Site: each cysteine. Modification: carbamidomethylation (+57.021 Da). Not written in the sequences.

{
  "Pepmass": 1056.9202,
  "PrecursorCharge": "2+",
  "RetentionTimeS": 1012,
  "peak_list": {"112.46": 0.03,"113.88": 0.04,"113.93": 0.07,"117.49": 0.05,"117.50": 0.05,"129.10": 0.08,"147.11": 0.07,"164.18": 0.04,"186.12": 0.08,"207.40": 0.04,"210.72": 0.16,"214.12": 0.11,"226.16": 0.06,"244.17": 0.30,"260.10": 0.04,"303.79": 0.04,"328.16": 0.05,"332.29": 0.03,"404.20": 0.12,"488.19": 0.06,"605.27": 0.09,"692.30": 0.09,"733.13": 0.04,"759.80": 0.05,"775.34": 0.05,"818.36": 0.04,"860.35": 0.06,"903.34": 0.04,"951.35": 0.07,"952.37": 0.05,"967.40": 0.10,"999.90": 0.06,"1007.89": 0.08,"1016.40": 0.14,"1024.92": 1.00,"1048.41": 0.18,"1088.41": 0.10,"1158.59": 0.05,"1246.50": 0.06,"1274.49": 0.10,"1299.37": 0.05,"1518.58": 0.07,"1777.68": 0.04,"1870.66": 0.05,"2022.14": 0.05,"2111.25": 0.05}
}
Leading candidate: DRGECGNNNAWM(ox)SSNCPK
Probability: 0.90
Theoretical neutral mass: 2111.8208 Da | Protein match: Metalloendopeptidase (LOC116290089, A0A6P8HBG8) | Residues: 322-339 | Order not shown by the fragments: D1-N8, N9-A10, S14-N15
Explained peaks:
129.10  y1-H2O+
147.11  y1+
226.16  y2-H2O+
244.17  y2+
404.20  y3+
605.27  y5+
692.30  y6+
775.34  y7-CH4SO+
903.34  b8+
1024.92  prec-CH4SO++
1048.41  prec-NH3++
1088.41  b10+
1246.50  a11+
1274.49  b11+

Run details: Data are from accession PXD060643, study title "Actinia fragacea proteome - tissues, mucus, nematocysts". The biological source of the sample is Actinia fragacea. Sample conditions: extract: SDT buffer protein extract, trypsin digest. Digestion of the proteins employed trypsin. Fragmentation by HCD; spectra measured on Q Exactive HF.